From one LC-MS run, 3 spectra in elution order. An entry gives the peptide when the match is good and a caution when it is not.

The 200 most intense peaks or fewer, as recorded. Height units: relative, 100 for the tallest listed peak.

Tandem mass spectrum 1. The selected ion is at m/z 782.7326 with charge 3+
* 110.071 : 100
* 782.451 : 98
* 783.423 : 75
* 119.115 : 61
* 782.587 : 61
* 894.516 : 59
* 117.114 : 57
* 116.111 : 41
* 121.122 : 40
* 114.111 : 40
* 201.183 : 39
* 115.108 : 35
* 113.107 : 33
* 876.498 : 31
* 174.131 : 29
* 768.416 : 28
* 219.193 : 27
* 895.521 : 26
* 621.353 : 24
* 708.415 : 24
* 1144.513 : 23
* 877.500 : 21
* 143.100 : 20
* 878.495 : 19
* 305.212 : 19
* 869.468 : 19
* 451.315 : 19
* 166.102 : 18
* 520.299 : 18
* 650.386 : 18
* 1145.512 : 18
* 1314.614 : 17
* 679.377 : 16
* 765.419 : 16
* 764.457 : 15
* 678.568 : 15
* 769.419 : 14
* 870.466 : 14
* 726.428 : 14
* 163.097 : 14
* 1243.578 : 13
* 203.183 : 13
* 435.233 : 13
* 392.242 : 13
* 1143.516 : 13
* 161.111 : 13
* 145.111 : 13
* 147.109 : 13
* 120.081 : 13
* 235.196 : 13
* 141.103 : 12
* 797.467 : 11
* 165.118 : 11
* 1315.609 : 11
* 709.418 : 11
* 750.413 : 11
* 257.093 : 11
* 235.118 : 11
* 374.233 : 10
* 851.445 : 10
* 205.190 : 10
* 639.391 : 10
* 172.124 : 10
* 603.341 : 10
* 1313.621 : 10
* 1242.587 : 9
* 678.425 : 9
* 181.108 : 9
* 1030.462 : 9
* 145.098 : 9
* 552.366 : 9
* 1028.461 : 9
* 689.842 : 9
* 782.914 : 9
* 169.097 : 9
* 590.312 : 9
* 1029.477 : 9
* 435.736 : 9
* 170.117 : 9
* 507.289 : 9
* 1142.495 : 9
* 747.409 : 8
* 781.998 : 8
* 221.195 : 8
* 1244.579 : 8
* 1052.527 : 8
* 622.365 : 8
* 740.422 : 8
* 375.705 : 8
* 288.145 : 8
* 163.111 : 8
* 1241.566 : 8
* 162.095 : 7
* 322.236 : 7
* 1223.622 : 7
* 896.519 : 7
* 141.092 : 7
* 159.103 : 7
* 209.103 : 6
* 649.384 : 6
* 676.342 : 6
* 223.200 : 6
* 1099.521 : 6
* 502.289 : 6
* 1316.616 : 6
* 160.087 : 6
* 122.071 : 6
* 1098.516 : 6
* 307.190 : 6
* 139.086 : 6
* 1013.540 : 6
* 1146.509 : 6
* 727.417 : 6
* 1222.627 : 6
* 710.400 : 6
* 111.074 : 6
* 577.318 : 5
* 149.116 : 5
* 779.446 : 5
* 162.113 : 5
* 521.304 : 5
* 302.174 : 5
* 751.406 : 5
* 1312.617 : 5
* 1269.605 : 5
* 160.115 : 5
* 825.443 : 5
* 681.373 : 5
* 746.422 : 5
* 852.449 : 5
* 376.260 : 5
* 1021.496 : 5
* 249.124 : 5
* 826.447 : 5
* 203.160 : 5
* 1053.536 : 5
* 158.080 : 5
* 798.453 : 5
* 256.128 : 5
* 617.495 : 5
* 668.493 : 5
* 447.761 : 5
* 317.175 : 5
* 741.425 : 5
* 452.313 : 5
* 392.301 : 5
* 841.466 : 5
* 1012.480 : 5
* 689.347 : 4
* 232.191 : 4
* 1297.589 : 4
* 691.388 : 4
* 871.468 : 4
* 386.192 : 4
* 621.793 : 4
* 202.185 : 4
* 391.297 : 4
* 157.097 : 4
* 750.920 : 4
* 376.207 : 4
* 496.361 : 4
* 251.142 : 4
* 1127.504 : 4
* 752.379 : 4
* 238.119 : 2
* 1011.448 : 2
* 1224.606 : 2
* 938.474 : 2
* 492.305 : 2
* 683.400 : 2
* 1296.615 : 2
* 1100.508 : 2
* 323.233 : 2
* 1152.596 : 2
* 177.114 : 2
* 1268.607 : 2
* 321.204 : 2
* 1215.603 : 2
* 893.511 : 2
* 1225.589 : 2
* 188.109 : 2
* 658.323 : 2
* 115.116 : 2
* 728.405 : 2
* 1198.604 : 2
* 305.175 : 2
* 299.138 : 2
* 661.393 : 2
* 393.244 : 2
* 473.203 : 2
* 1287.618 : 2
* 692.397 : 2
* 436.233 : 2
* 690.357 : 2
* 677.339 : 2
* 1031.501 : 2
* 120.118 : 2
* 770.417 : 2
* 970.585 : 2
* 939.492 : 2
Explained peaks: no assignments
Peptide call: unknown

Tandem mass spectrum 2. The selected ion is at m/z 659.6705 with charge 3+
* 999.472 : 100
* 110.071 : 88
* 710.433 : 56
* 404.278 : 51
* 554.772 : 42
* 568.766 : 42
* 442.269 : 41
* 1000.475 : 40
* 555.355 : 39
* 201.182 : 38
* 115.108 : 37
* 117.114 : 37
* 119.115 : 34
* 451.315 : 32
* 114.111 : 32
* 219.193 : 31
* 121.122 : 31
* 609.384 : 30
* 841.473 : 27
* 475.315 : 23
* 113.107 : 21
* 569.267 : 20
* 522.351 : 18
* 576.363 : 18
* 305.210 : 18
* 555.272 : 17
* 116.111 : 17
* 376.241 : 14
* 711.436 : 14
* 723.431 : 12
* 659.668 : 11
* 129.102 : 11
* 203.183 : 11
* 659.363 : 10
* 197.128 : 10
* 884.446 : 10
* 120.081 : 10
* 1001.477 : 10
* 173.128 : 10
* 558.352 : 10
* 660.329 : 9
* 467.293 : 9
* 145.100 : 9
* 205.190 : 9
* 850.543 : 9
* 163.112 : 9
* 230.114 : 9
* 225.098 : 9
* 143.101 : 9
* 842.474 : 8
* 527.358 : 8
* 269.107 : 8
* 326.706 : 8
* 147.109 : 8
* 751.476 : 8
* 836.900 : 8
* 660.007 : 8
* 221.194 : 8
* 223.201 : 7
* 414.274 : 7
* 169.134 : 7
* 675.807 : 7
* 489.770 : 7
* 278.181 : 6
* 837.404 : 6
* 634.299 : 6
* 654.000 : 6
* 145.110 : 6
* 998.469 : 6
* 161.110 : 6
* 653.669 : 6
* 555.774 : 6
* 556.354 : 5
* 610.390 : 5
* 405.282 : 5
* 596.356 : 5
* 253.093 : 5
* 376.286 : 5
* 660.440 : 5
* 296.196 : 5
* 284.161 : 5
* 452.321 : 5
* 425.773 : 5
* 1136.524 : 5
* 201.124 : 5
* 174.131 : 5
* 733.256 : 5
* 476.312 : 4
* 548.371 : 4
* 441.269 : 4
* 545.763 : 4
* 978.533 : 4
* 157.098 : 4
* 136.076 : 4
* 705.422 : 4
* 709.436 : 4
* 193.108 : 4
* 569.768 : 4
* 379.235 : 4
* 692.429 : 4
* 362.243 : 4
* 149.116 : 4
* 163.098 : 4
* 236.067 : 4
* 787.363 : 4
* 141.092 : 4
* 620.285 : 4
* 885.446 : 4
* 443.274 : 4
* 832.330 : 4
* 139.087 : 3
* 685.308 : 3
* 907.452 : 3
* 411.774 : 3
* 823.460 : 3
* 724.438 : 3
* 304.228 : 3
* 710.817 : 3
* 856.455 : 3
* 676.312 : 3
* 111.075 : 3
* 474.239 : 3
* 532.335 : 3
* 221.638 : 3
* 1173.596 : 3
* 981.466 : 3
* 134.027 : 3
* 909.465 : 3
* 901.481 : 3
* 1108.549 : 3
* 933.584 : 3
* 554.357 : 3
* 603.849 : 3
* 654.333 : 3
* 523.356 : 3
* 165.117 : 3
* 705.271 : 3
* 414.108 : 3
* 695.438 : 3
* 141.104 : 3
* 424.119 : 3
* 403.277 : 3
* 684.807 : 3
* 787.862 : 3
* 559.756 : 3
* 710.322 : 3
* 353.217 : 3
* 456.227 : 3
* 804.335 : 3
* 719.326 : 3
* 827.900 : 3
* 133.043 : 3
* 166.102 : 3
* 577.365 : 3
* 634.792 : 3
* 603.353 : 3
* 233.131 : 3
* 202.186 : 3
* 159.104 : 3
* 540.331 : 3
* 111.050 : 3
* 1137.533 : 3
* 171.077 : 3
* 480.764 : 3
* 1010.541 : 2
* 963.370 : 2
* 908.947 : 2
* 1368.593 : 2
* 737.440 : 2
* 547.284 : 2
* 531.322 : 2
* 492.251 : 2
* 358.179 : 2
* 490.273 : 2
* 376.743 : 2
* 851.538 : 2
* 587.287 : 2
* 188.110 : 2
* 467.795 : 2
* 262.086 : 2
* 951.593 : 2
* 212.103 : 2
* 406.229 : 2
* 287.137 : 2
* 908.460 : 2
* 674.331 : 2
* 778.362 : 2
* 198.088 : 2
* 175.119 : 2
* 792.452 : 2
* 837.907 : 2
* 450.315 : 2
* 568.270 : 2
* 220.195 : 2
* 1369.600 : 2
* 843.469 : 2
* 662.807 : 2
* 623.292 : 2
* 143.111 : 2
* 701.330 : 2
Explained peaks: y1 451.315, y2 522.351, y3 609.384, y4 710.433, y5 841.473, y6 978.533, y6²⁺ 489.770, y7²⁺ 547.284, y9²⁺ 701.330, y11²⁺ 787.363, b1 404.278, b2 475.315, b3 576.363, b4 723.431, b5 884.446, b6 999.472, b7 1136.524, b7²⁺ 568.766, b9²⁺ 684.807, y3-H2O²⁺ 296.196, y4-H2O 692.429, y5-H2O 823.460, y6-H2O²⁺ 480.764, y11-H2O²⁺ 778.362, b3-H2O 558.352, b4-H2O 705.422, b6-H2O 981.466, b7-H2O²⁺ 559.756, b9-H2O²⁺ 675.807, b10-H2O²⁺ 719.326, a1 376.286, a3 548.371, a4 695.438, a5 856.455, prec-H2O³⁺ 653.669, prec³⁺ 659.668, internal DH-CO 225.098, internal DH 253.093, internal HM 269.107, internal C[+58.0055]DH 414.108, imm H 110.071, intact tag 305.210, reporter ion 113.107, reporter ion 114.111, reporter ion 115.108, reporter ion 116.111, reporter ion 117.114, reporter ion 119.115, reporter ion 121.122, imm H iso1 111.075, b1 iso1 405.282, y1 iso1 452.321, y6²⁺ iso1 490.273, y2 iso1 523.356, b7²⁺ iso1 569.267, b7²⁺ iso2 569.768, b3 iso1 577.365, y3 iso1 610.390, prec-H2O³⁺ iso1 654.000, prec-H2O³⁺ iso2 654.333, prec³⁺ iso1 660.007, b9-H2O²⁺ iso1 676.312, b9²⁺ iso1 685.308, y4 iso1 711.436, b4 iso1 724.438, y11²⁺ iso1 787.862, y5 iso1 842.474, b5 iso1 885.446, b6 iso1 1000.475, b6 iso2 1001.477, b7 iso1 1137.533
Peptide call: [+304.2054]-VATFC[+58.0055]DHMTSAK[+304.2054]
Posterior probability: 90%
Source protein: C1QC protein (C1QC, Q1RMH5)
Position in protein: 218-229

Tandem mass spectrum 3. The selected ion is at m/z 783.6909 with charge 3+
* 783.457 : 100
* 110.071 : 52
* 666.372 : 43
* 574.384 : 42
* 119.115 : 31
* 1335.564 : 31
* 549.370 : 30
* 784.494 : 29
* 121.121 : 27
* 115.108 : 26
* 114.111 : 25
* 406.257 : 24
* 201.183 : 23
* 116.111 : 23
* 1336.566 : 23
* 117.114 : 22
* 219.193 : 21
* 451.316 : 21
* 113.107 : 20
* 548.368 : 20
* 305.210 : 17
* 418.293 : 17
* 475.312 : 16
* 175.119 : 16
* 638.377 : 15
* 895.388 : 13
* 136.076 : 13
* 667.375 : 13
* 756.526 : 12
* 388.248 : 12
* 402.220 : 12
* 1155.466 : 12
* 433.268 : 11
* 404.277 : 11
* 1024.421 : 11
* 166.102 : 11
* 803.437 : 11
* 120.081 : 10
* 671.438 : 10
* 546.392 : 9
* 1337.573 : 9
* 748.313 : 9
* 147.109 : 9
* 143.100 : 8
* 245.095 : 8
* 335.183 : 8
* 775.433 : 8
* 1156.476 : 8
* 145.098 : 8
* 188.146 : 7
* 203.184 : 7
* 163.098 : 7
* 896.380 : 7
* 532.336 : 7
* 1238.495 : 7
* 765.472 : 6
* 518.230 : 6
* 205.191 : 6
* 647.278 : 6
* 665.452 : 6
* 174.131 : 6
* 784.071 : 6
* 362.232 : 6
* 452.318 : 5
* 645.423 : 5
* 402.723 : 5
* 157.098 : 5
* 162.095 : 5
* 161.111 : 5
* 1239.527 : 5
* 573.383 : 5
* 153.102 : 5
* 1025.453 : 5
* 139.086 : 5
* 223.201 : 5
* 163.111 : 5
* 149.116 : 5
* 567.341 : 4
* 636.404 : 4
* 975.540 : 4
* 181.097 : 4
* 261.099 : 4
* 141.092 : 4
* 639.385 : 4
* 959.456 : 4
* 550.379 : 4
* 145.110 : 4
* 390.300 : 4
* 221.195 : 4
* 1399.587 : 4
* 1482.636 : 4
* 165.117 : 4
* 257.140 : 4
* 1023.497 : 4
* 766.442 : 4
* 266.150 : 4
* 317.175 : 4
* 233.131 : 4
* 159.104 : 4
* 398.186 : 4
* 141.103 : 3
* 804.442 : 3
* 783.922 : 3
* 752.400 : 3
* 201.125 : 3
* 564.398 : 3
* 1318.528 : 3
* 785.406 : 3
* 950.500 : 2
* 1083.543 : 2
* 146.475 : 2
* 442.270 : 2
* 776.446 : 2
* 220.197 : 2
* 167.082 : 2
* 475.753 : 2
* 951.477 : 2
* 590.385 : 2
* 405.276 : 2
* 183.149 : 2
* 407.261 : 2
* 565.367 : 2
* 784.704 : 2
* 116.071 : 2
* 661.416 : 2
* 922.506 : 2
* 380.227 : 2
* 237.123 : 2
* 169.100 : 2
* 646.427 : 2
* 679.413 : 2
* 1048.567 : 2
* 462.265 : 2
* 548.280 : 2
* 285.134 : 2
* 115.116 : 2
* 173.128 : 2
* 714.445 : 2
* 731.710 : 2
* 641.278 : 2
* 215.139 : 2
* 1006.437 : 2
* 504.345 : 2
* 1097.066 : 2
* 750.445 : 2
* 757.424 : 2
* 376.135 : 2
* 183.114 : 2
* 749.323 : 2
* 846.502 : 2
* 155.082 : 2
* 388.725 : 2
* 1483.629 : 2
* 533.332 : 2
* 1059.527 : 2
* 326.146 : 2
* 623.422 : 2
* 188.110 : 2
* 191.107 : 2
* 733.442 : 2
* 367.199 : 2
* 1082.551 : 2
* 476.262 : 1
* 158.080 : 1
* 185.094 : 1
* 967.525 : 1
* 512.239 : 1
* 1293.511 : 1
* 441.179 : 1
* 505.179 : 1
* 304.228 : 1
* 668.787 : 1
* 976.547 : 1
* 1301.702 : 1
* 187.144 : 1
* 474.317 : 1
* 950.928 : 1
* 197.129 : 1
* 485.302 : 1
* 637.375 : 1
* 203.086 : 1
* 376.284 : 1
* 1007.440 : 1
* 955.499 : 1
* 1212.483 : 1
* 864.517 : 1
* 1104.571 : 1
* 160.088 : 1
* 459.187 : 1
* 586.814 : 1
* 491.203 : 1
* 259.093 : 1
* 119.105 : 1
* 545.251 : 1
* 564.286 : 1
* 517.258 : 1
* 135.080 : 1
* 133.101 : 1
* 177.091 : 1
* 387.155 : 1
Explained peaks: no assignments
Peptide call: unidentified

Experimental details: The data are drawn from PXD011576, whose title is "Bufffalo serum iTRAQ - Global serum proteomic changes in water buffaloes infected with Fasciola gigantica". This one is from Bos taurus. The sample: material: serum; extract: abundant protein depletion (ProteoMiner), tryptic peptides. The digesting enzyme was trypsin. Instrument: LTQ Orbitrap; fragmentation: HCD.